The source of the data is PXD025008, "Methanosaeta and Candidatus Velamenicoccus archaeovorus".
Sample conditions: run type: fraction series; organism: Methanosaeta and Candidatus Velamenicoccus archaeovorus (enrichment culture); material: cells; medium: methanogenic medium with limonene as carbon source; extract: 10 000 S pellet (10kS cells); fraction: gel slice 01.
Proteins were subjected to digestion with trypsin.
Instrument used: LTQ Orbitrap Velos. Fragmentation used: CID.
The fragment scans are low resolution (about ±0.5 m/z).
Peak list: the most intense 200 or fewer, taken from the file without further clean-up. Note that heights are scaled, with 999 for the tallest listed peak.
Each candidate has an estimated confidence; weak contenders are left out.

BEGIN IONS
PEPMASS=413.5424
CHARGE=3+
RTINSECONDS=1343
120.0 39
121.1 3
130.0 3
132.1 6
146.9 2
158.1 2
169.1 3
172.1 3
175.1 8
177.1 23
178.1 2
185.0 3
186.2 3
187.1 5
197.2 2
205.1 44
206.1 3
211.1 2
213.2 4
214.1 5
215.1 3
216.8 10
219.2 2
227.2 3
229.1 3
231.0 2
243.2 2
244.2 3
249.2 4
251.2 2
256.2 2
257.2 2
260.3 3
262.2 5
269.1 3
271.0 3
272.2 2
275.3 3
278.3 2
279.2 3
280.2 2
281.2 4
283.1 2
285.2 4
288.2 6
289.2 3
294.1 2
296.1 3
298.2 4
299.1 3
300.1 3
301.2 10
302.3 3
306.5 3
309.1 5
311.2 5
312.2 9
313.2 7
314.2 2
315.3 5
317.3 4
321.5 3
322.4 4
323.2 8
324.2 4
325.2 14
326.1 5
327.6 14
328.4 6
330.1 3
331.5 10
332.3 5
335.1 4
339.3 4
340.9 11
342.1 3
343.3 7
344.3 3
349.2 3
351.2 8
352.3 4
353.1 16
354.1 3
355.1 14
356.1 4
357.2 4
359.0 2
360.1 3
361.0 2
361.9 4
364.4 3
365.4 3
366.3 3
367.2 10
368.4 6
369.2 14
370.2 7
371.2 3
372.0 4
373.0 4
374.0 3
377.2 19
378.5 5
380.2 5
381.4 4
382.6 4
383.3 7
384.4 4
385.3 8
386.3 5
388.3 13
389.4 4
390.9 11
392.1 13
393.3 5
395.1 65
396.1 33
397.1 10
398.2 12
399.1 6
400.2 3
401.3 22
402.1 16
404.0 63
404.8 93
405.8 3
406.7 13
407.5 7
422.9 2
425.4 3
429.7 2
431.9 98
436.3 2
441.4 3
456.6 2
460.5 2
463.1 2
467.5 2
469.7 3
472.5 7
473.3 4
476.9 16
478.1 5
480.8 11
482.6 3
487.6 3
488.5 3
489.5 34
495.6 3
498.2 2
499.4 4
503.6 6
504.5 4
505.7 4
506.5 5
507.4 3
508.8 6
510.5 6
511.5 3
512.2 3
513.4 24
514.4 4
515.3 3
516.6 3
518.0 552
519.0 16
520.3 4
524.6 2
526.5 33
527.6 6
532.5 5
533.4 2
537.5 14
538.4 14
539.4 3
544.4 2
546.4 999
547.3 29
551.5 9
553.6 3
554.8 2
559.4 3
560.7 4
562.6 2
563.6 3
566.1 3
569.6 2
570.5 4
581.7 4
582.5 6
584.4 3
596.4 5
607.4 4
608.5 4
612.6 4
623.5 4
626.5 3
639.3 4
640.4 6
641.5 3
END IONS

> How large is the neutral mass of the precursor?
(m/z − 1.00728) × 3 = 1237.605 Da.

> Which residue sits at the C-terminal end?
Arginine, i.e. R.

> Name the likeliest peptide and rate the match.
#1 FGGDSITETRR, firm

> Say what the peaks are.
546.4	y10++
518.0	y9++
431.9	y7++
395.1	b8-H2O++
205.1	b2
489.5	y8++
177.1	a2

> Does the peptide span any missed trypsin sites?
1, C-terminal to R10.

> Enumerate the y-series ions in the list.
y7, y8, y9 and y10.

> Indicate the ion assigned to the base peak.
The annotation at m/z 546.4 is y10++, which stands for the last 10 residues (GGDSITETRR), charge 2+.

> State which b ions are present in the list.
b2.